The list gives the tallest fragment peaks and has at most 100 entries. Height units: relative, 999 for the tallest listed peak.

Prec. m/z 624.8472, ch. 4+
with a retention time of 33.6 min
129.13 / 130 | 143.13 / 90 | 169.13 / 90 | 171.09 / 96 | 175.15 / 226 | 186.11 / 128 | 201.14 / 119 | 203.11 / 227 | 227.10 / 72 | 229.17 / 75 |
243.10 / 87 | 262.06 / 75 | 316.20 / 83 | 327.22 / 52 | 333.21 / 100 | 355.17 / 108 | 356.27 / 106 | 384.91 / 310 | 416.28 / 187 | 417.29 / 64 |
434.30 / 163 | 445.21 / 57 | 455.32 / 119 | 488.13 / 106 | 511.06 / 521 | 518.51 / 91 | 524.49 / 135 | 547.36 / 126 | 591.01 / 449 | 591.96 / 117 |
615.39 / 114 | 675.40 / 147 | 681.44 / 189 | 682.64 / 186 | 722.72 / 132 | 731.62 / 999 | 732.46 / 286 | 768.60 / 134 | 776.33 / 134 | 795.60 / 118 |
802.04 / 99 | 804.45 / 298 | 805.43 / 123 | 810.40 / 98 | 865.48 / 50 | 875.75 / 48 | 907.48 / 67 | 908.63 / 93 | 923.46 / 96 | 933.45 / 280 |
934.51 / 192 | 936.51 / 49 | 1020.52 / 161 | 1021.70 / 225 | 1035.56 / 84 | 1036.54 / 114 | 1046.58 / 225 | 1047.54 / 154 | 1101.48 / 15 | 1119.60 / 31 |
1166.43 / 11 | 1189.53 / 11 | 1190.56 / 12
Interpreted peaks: [(143.13, "a2"), (171.09, "b2"), (175.15, "y1"), (384.91, "y6++"), (455.32, "b5"), (488.13, "y13+++"), (518.51, "b10++"), (591.01, "y10++"), (681.44, "b7"), (731.62, "y13++"), (768.60, "y6"), (776.33, "y21+++"), (795.60, "y14++"), (907.48, "b9"), (908.63, "y16++"), (1021.70, "y18++"), (1035.56, "b10")]
Potential peptides:
- VAGKVPEPEQPALPSLDPSRRPR - secure
Modifications: none; Chemical formula: C109H182N34O33; Calculated monoisotopic mass: 2495.3609 Da; Error: -0.5 ppm; Bonds covered: 8 of 22; Source protein: Protein phosphatase 1 regulatory subunit 12C (Ppp1r12c, Q3UMT1); Precursor neutral mass: 2495.360 Da

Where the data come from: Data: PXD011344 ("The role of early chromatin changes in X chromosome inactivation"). The sample analysed here came from Mus musculus. Conditions of this sample: strain: TX1072 female embryonic stem cell line or derived clone; material: embryonic stem cell nuclear extract; extract: anti-FLAG immunoprecipitation, on-bead digest. The digesting enzyme was trypsin. Mass spectrometer: Orbitrap Fusion. Fragmentation method: HCD. Fragments were measured at unit resolution, so match them within 0.5 m/z.